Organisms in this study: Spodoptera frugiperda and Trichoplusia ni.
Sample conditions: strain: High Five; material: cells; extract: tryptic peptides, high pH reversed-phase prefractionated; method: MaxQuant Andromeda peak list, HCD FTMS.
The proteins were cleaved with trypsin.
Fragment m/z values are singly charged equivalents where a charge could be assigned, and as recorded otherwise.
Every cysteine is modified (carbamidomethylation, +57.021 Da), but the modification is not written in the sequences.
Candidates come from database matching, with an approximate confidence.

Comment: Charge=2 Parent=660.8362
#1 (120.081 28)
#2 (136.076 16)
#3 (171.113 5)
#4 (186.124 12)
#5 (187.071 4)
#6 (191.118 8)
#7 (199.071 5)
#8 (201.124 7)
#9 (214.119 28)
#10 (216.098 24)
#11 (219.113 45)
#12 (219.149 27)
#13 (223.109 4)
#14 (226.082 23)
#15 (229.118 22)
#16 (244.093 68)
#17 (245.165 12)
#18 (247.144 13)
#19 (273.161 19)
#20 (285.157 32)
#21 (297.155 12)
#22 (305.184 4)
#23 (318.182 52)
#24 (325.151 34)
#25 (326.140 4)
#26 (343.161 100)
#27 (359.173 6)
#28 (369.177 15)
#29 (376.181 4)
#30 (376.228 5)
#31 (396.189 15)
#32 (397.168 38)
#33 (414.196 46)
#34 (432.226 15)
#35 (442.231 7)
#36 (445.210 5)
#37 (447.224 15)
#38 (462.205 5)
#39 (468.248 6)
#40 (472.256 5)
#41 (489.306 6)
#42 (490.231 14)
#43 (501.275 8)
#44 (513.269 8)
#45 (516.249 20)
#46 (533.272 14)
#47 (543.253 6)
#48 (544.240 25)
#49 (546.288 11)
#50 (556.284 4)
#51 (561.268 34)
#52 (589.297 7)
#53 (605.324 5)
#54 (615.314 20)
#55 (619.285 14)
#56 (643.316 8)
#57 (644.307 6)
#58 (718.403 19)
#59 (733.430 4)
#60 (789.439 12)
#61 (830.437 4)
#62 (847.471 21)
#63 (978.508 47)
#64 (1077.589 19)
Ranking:
- NEVMNLMIASAK - firm
Modifications: none; Formula: C55H97N15O18S2; Calculated mass: 1319.6577 Da; Share of listed intensity explained: 33%; Bonds covered: 6 of 11; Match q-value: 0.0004; Measured neutral mass: 1319.658 Da; Order not fixed by the main ion series: N1-E2, L6-M7, I8-A9, S10-K12
Fragment assignments: 201.124 [y2-NH3] | 216.098 [a2] | 226.082 [b2-H2O] | 244.093 [b2] | 305.184 [y3] | 325.151 [b3-H2O] | 326.140 [b3-NH3] | 343.161 [b3] | 359.173 [internal MNL] | 489.306 [y5] | 733.430 [y7] | 830.437 [y8-NH3] | 847.471 [y8] | 978.508 [y9] | 1077.589 [y10]